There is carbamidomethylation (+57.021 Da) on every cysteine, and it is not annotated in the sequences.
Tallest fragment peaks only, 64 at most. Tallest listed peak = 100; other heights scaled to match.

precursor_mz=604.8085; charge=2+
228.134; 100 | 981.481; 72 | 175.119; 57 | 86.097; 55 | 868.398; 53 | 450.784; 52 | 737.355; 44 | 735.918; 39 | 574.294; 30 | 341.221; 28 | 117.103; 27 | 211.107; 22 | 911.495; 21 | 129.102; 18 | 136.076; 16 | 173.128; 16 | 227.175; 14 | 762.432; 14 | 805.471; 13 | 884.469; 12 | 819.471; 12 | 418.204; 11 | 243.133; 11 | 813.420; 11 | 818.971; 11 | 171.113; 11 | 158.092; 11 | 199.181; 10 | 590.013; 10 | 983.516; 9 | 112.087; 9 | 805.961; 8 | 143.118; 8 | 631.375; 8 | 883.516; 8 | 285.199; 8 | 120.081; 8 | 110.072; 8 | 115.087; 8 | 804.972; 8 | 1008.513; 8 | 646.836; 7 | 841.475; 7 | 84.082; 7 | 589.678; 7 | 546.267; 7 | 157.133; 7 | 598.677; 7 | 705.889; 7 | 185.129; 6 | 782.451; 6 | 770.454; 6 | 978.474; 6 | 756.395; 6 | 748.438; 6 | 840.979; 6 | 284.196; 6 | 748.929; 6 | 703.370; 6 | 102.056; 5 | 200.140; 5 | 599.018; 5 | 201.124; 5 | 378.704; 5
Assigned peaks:
175.119	y1+ +R
418.204	y4+ +GGE
574.294	y6+ +GV
737.355	y7+ +Y
868.398	y8+ +M
981.481	y9+ +I
228.134	b2+ +VQ
341.221	b3+ +I
158.092	y1-NH3+
546.267	y10-H2O++
211.107	b2-NH3+
200.140	a2+
86.097	immonium L/I
102.056	immonium E
112.087	immonium R-NH3
136.076	immonium Y
Candidate sequences:
  VQIMYGVGGER, 0.99
Calculated monoisotopic mass: 1207.6019 Da
Backbone bonds with an ion: 6 of 10
Residues the ladder does not order: V1-Q2, G6-V7, G8-E10

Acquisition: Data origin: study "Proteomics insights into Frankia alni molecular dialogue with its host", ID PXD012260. The biological material was derived from Frankia alni ACN14a. Digested with trypsin. Tandem mass spectra were obtained on Q Exactive.